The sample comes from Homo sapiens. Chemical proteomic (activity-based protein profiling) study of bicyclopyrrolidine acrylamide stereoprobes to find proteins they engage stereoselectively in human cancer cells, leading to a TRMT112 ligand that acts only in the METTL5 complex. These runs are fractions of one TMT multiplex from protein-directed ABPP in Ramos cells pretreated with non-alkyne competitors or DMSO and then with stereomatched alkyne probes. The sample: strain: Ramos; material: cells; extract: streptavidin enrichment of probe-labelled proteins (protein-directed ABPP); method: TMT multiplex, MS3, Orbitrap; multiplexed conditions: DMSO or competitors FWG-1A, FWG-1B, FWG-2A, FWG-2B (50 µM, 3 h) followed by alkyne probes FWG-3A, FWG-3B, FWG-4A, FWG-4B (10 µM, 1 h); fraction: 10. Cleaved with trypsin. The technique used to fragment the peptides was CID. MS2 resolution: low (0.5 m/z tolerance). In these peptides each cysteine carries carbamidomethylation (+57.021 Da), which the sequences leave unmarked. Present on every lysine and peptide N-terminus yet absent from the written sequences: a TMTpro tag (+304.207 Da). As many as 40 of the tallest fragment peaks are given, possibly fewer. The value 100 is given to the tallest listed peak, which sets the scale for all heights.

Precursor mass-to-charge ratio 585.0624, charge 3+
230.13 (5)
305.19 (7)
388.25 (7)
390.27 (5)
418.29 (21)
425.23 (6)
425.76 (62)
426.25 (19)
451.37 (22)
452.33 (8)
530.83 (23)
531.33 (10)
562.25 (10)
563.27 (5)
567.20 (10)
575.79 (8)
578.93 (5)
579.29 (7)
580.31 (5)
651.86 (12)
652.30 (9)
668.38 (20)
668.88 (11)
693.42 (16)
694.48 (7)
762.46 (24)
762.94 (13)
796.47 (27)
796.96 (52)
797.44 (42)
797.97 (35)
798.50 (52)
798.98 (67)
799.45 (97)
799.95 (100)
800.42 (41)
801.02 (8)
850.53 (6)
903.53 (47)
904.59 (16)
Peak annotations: y1 +K = 451.37; y3 +LE = 693.42; y5 +PL = 903.53; y6^2 +K = 668.38; b1 +L = 418.29; b2 +K = 850.53; b2^2 = 425.76; b4^2 +PL = 530.83; b6^2 +LE = 651.86; y2-H2O = 562.25; a1 = 390.27; y3 M+1 = 694.48; y5 M+1 = 904.59
Suggested sequence: LKPLLEK, possible, 50%; else LKPILEK, possible, 50%
I/L variants: identical fragment masses.
Neutral mass: 1752.165 Da